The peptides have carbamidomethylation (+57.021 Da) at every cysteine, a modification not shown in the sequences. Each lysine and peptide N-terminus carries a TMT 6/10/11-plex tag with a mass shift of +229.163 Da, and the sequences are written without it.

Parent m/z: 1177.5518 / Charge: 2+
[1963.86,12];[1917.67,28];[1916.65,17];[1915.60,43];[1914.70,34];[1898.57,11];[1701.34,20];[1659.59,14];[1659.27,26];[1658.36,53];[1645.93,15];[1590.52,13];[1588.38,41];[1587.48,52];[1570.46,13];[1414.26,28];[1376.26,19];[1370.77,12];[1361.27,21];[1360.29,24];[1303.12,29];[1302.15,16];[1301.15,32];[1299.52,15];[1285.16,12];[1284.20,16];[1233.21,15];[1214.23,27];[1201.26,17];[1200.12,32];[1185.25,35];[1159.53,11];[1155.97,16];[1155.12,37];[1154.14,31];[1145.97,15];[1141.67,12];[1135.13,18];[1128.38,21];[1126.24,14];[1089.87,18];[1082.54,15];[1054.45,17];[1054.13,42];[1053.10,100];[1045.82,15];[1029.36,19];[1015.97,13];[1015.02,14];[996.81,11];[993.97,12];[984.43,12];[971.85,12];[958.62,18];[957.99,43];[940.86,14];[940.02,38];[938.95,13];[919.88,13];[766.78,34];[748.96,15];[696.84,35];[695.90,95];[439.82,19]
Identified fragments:
* 439.82 = y3 +CNF
* 993.97 = y8
* 1154.14 = y9 +C
* 1301.15 = y10 +F
* 1414.26 = y11 +L
* 1658.36 = y13 +PF
* 695.90 = b4
* 940.02 = b6 +PF
* 1053.10 = b7 +L
* 1360.29 = b9 +FC
* 1587.48 = b11 +NI
* 1701.34 = b12 +N
* 1914.70 = b14 +NV
* 748.96 = y6-H2O
* 1284.20 = y10-NH3
* 1570.46 = b11-NH3
* 696.84 = b4 isotope
* 940.86 = b6 isotope
* 1054.13 = b7 isotope
* 1285.16 = y10-NH3 isotope
* 1302.15 = y10 isotope
* 1361.27 = b9 isotope
* 1588.38 = b11 isotope
* 1659.27 = y13 isotope
* 1915.60 = b14 isotope
Peptide call: FSTMPFLFCNINNVCNF (98%)
PTMs: only the fixed ones
Molecular formula: C104[13C]4H157N24[15N]O28S3
Theoretical neutral mass: 2353.0897 Da
Mass error: -0.3 ppm
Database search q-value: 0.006
Source protein: Collagen alpha-1(IV) chain (COL4A1, P02462)
Protein's organism: Homo sapiens
Measured neutral mass: 2353.089 Da
Termini: one end was not made by the enzyme
Stretches of unproven order: F1-M4, P5-F6, N10-I11, N13-V14, C15-F17

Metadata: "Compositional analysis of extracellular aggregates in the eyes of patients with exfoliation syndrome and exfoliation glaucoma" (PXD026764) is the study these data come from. The sample is from Homo sapiens. The sample: material: lens capsule; fraction: 40% acetonitrile elution step. Cleaved with trypsin. Which instrument and fragmentation? Orbitrap Fusion and CID. Fragment tolerance: 0.5 m/z.